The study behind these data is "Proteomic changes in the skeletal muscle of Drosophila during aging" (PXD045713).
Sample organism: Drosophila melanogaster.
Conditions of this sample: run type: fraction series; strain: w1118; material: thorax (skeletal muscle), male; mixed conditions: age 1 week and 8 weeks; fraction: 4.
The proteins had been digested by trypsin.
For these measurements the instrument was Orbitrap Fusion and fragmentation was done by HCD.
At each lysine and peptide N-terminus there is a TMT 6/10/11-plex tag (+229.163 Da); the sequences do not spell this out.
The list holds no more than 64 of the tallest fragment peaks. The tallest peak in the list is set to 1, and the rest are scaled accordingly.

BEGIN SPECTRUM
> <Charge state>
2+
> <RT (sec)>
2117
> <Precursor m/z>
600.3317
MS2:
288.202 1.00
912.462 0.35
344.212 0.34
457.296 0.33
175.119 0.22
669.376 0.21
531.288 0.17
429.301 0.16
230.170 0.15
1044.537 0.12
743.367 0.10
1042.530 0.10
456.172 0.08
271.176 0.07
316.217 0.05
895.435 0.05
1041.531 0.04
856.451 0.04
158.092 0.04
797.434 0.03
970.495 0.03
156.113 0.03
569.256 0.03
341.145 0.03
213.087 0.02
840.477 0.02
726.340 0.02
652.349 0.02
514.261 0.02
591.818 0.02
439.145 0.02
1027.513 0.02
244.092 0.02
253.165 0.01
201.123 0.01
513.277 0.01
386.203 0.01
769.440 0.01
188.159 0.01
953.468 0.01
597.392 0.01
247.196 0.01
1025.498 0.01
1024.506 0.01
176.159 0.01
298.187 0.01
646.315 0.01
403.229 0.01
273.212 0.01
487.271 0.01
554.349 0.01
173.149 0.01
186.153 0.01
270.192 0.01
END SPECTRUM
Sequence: NLPDQDIR
Certainty: very strong, 99%
Mods: only the fixed ones
Precursor error: -1.7 ppm
Cleavages seen: 7 of 7
Fragment assignments:
158.092,y1-17
175.119,y1
213.087,internal-PD
230.170,tag ion
244.092,internal-DQ
270.192,y2-18
271.176,y2-17
288.202,y2
316.217,a1
341.145,internal-PDQ
344.212,b1
386.203,y3-17
403.229,y3
429.301,a2
456.172,internal-PDQD
457.296,b2
513.277,y4-18
514.261,y4-17
531.288,y4
554.349,b3
569.256,internal-PDQDI
591.818,prec-17^2
646.315,y5
652.349,b4-17
669.376,b4
726.340,y6-17
743.367,y6
769.440,a5
797.434,b5
856.451,y7
895.435,b6-17
912.462,b6